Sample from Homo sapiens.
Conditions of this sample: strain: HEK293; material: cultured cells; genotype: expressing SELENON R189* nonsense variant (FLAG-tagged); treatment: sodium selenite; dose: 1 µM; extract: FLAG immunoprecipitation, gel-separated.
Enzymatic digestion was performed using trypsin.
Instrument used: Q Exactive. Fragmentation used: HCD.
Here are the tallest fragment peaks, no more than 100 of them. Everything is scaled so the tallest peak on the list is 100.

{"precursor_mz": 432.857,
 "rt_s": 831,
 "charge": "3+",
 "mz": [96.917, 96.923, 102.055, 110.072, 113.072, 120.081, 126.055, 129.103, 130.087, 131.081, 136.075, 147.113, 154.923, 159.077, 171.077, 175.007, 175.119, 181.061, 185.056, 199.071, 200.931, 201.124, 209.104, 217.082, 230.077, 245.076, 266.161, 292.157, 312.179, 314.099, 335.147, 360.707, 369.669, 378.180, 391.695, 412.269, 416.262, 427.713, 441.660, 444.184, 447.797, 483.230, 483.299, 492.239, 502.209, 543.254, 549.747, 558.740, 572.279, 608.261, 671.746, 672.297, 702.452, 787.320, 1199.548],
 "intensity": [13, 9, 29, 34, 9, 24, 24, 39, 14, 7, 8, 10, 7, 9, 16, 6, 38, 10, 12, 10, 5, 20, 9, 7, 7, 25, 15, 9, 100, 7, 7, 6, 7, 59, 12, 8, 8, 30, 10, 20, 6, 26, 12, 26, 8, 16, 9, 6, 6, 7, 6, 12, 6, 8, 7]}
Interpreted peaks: y(1) +R at 175.119 | y(2) +H at 312.179 | y(4)(2+) +RD at 292.157 | y(6)(2+) +GD at 378.180 | y(7)(2+) +V at 427.713 | y(8)(2+) +E at 492.239 | y(9)(2+) +D at 549.747 | b(2) +[Gln->pyro-Glu]-QS at 199.071 | b(3) +D at 314.099 | y(6)-NH3(2+) at 369.669 | y(8)-H2O(2+) at 483.230 | b(2)-H2O at 181.061 | a(2) at 171.077 | int. DE-CO at 217.082 | int. DE at 245.076 | int. GDRD at 444.184 | imm(E) at 102.055 | imm(H) at 110.072
Peptide: [Gln->pyro-Glu]-QSDEVGDRDHR
Confidence in the match: 99%
Formula: C50H77N19O22
Explained intensity: 54%
Cleavages seen: 7 of 10
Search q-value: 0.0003
Organism: Homo sapiens
Precursor neutral mass: 1295.549 Da
Residues whose order the peaks leave open: Q1-S2, G6-D7, R8-D9